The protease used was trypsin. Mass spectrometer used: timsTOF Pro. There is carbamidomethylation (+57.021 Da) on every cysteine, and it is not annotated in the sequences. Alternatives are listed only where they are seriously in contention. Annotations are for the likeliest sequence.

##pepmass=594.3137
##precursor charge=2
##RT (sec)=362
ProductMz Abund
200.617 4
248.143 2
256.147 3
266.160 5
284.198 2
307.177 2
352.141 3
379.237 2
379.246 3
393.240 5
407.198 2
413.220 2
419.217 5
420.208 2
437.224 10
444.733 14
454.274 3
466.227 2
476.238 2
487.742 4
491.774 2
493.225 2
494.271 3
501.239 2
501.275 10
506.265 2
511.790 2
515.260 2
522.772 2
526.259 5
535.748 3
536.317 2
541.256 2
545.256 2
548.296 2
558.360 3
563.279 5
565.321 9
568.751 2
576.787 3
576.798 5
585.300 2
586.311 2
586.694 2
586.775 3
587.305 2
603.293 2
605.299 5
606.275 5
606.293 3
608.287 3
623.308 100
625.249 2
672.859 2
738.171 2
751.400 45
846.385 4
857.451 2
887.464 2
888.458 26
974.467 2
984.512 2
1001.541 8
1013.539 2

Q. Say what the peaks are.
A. y4 526.259 | y5 623.308 | y6 751.400 | y7 888.458 | y7²⁺ 444.733 | y8 1001.541 | y8²⁺ 501.275 | b3 437.224 | b4 565.321 | y5-H2O 605.299 | y5-NH3 606.275 | y8-NH3 984.512 | b3-H2O 419.217 | b4-NH3 548.296 | int(HK) 266.160

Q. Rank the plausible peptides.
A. WLHKPSYTR (almost certain)

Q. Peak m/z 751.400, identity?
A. The ion at m/z 751.400 is y6, corresponding to the last 6 residues (KPSYTR), charge 1+.

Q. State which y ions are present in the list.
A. y4, y5, y6, y7 and y8.

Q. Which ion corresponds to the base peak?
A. The ion y5 accounts for m/z 623.308: the last 5 residues (PSYTR), charge 1+.

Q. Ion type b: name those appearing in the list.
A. b3 and b4.